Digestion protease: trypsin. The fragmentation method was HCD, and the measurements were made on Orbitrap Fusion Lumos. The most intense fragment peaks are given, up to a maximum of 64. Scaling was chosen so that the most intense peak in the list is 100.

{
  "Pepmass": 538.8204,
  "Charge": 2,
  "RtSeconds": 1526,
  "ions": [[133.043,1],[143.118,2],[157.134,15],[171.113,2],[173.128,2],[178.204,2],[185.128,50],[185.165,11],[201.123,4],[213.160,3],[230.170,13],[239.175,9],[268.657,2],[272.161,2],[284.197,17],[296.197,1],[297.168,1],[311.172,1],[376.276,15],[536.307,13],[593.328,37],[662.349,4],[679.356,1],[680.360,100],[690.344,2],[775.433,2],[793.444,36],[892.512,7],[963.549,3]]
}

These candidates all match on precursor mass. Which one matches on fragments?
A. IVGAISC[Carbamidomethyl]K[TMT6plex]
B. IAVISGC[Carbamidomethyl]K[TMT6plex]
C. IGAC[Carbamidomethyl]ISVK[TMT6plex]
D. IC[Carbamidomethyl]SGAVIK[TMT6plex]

(B)
Matched b and y ion counts: 4 for A, 9 for B, 3 for C and 2 for D.

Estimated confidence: firm
Peak assignments:
133.043	immonium C(cam)
143.118	int(AV-28)
157.134	a2
171.113	int(AV)
173.128	int(IS-28)
185.128	b2
185.165	int(VI-28)
201.123	int(IS)
213.160	int(VI)
230.170	cleaved tag
284.197	b3
376.276	y1
536.307	y2
593.328	y3
662.349	y4-18
680.360	y4
775.433	y5-18
793.444	y5
892.512	y6
963.549	y7